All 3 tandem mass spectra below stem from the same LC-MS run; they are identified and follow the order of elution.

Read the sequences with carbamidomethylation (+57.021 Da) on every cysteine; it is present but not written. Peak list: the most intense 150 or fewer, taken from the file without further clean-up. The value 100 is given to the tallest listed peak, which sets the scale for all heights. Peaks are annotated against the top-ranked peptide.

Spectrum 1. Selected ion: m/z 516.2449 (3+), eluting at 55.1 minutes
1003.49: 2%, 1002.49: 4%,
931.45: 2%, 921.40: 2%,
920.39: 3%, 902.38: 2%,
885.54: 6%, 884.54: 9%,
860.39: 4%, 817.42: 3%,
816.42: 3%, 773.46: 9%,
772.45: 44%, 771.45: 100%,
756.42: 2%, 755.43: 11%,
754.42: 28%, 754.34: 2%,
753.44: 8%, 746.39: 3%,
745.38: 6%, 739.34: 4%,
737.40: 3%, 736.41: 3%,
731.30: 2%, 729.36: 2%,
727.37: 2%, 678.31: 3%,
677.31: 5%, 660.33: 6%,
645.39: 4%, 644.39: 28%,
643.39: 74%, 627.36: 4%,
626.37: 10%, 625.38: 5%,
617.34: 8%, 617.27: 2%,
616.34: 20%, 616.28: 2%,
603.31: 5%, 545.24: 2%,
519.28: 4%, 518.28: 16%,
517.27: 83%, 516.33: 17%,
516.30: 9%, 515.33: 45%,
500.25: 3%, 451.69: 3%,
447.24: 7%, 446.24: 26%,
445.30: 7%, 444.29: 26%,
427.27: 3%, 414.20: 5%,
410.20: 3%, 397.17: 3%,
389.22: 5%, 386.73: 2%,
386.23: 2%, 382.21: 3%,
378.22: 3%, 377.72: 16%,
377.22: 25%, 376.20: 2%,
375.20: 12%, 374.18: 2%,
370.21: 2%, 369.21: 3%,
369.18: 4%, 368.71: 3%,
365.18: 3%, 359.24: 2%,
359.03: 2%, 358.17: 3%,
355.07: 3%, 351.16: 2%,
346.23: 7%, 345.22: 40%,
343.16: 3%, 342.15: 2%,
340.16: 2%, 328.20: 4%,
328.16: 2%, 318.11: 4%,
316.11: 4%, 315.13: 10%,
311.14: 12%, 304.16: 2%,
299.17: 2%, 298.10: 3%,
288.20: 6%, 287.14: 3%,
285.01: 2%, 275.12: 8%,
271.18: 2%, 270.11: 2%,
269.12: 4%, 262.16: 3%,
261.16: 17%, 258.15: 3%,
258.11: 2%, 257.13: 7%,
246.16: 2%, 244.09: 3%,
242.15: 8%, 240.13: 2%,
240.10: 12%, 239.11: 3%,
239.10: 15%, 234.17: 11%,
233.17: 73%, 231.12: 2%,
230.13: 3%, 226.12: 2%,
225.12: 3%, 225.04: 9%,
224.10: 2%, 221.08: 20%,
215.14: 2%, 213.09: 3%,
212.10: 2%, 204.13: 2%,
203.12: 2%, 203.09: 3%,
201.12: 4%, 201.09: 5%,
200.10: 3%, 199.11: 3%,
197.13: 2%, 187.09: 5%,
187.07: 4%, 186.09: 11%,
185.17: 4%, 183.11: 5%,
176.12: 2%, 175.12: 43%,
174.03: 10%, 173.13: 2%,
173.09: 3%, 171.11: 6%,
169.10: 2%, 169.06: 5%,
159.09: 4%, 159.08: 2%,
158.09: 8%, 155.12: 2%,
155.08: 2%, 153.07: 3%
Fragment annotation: 175.12 y1 +R, 304.16 y2 +E, 375.20 y3 +A, 446.24 y4 +A, 616.34 y6 +VA, 745.38 y7 +E, 816.42 y8 +A, 931.45 y9 +D, 1002.49 y10 +A, 186.09 b2 +AN, 315.13 b3 +E, 414.20 b4 +V, 545.24 b5 +M, 616.28 b6 +A, 731.30 b7 +D, 358.17 y3-17, 500.25 y5-17, 727.37 y7-18, 169.06 b2-17, 298.10 b3-17, 397.17 b4-17, 158.09 a2, 287.14 a3, 242.15 int. VAA, 258.11 int. ADA, 316.11 int. DAE, 318.11 int. MAD, 343.16 int. NEV, 176.12 y1 M+1, 376.20 y3 M+1, 447.24 y4 M+1, 617.34 y6 M+1, 746.39 y7 M+1, 817.42 y8 M+1, 1003.49 y10 M+1
Hits: {"ANEVMADAEVAAAER": "99%"}
Mods: none
Calculated monoisotopic mass: 1545.7093 Da
Explained intensity: 18%
Likely co-fragmented peptide: FLQQAVGLR (2+, m/z 516.30): 261.16 b2, 288.20 y2, 345.22 y3, 389.22 b3, 444.29 y4, 515.33 y5, 643.39 y6, 771.45 y7, 884.54 y8

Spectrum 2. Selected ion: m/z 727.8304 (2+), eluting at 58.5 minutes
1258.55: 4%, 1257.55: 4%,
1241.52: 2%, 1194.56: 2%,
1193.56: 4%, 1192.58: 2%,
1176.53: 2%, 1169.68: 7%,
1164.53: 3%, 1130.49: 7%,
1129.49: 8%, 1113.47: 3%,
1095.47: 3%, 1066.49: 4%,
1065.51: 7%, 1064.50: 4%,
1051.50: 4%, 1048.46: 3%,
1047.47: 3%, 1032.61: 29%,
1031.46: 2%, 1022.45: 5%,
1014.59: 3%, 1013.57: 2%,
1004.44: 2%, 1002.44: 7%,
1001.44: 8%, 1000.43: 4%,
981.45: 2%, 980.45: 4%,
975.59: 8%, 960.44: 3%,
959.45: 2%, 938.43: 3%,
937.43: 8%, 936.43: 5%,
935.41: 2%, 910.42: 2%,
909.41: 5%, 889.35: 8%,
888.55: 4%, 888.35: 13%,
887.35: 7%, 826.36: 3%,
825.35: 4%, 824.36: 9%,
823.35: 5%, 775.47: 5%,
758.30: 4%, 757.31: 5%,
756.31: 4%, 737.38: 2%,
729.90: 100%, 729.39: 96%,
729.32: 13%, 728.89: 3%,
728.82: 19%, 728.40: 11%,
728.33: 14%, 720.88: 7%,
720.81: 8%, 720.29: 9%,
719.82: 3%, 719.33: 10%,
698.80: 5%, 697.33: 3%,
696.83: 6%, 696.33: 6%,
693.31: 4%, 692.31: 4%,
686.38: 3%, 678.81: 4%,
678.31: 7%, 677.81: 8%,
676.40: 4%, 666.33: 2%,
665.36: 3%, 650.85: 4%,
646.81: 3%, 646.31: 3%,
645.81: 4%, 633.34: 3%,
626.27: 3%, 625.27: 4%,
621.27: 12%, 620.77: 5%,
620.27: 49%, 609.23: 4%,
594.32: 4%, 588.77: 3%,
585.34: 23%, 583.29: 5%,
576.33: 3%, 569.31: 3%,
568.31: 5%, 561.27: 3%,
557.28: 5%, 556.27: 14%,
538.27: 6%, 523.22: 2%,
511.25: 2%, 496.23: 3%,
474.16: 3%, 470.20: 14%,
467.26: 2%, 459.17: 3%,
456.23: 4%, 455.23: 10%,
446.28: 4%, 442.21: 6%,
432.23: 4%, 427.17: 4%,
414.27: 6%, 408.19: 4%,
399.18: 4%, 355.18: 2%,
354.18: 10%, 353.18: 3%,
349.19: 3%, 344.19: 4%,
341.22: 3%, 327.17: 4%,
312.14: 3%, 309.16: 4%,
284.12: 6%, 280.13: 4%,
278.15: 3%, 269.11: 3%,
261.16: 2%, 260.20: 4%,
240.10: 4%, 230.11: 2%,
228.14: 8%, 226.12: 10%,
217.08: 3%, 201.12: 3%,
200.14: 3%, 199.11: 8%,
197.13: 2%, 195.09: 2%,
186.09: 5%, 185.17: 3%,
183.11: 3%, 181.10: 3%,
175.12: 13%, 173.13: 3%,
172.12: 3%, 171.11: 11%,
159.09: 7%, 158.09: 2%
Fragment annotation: 278.15 y2 +MK, 349.19 y3 +A, 496.23 y4 +M(ox), 625.27 y5 +E, 756.31 y6 +M, 887.35 y7 +M, 1000.43 y8 +I, 199.11 b2 +TP, 327.17 b3 +Q, 455.23 b4 +Q, 568.31 b5 +I, 432.23 y4-64, 561.27 y5-64, 692.31 y6-64, 823.35 y7-64, 1064.50 y9-64, 620.27 y10-17^2, 181.10 b2-18, 309.16 b3-18, 171.11 a2, 172.12 a2 M+1, 456.23 b4 M+1, 569.31 b5 M+1, 620.77 y10-17^2 M+1, 626.27 y5 M+1
Hits: {"TPQQIMMEM(ox)AMK": "98%"}
Mods: oxidation on M9
Calculated monoisotopic mass: 1453.6438 Da
Explained intensity: 16%

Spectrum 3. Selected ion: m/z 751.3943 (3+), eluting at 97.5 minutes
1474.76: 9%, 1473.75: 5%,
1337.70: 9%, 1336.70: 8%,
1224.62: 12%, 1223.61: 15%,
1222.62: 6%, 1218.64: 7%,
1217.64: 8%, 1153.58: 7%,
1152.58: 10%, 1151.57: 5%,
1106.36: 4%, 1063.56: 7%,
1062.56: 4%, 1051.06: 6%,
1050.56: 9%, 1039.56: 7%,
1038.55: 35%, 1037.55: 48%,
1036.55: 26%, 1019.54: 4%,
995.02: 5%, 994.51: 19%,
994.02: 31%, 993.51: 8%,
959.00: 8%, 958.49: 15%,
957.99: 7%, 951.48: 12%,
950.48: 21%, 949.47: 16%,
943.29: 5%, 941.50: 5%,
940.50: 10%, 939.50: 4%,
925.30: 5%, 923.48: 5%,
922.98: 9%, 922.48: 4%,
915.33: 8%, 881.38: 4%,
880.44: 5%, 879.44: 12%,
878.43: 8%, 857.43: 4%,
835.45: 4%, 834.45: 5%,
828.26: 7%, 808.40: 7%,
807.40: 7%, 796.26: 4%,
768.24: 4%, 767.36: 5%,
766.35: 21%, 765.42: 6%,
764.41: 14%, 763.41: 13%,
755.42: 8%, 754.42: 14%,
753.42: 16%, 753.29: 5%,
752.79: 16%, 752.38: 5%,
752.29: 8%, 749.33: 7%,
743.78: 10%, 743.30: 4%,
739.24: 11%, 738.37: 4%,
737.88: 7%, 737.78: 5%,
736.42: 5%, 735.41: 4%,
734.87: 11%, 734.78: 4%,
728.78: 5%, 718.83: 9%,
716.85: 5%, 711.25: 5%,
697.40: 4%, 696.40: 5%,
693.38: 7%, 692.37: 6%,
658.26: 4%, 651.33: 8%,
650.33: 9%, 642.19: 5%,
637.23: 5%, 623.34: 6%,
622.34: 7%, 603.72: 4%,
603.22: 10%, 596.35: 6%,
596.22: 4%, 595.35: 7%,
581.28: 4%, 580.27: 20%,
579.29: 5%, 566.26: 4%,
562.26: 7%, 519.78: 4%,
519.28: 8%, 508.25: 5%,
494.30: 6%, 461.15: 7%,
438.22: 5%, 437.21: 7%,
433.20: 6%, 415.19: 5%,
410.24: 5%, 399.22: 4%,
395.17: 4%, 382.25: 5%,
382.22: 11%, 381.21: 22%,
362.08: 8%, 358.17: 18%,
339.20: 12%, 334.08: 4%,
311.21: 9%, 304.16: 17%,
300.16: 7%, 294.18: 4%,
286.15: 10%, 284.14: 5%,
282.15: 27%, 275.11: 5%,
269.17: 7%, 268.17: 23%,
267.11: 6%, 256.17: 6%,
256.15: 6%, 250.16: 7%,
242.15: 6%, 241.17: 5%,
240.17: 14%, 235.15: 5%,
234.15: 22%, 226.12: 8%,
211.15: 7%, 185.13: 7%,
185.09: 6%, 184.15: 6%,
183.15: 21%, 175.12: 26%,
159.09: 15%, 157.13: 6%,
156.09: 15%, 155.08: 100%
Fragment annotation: 234.15 y2 +SK, 381.21 y3 +F, 494.30 y4 +I, 595.35 y5 +T, 696.40 y6 +T, 753.42 y7 +G, 939.50 y8 +W, 1036.55 y9 +P, 1151.57 y10 +D, 1222.62 y11 +A, 155.08 b2 +GP, 268.17 b3 +I, 339.20 b4 +A, 410.24 b5 +A, 735.41 y7-18, 250.16 b3-18, 240.17 a3, 311.21 a4, 382.25 a5, 256.17 int. IAA, 300.16 int. LAD, 395.17 int. QEH, 437.21 int. HLAD, 508.25 int. LQEH, 159.09 W immonium, 156.09 b2 M+1, 235.15 y2 M+1, 241.17 a3 M+1, 269.17 b3 M+1, 382.22 y3 M+1, 697.40 y6 M+1, 754.42 y7 M+1, 755.42 y7 M+2
Hits: {"GPIAALQEHLADPWGTTIFSK": "99%"}
Mods: none
Calculated monoisotopic mass: 2251.1637 Da
Explained intensity: 29%

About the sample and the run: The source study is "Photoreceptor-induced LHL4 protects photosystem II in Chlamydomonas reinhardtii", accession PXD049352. The biological source of the sample is Chlamydomonas reinhardtii. The study examines how the LHC-like protein LHL4, induced by UV-B and blue light photoreceptor signalling in Chlamydomonas reinhardtii, protects photosystem II under light stress. Crosslinking mass spectrometry was applied to LHL4-containing blue native gel bands from thylakoids to map its interaction with monomeric photosystem II core complexes. Digestion of the proteins employed trypsin. Analysis was carried out on Orbitrap Exploris 480.